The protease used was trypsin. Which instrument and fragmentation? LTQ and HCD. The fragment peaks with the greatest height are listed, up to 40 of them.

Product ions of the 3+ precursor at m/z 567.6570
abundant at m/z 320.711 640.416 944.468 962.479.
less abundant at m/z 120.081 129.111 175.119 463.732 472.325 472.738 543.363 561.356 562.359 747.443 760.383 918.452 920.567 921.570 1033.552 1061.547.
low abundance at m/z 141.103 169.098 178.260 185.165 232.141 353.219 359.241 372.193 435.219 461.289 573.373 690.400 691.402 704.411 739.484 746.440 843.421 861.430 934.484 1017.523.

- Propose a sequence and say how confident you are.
  MFRPLDTTVPALAIR
Certainty: 0.99

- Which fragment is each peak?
  120.081 -> Imm-F; 141.103 -> internal PA-CO; 169.098 -> internal PA; 175.119 -> y1; 320.711 -> y6^2+; 353.219 -> internal PALA; 359.241 -> y3; 435.219 -> b3; 472.325 -> y4; 472.738 -> b8-H2O^2+; 543.363 -> y5; 640.416 -> y6; 739.484 -> y7; 760.383 -> b6; 843.421 -> b7-H2O; 861.430 -> b7; 934.484 -> a8; 944.468 -> b8-H2O; 962.479 -> b8; 1033.552 -> a9; 1061.547 -> b9

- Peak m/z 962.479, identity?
  Peak m/z 962.479 -> b8: the first 8 residues (MFRPLDTT), charge 1+.

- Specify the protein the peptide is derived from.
  Hypothetical conserved protein (RHE_PD00325, Q8KKQ6), residues 209 to 223.

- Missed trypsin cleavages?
  No missed sites.

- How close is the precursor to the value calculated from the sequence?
  The calculated m/z equals 567.6554; accordingly, the error equals +2.8 ppm.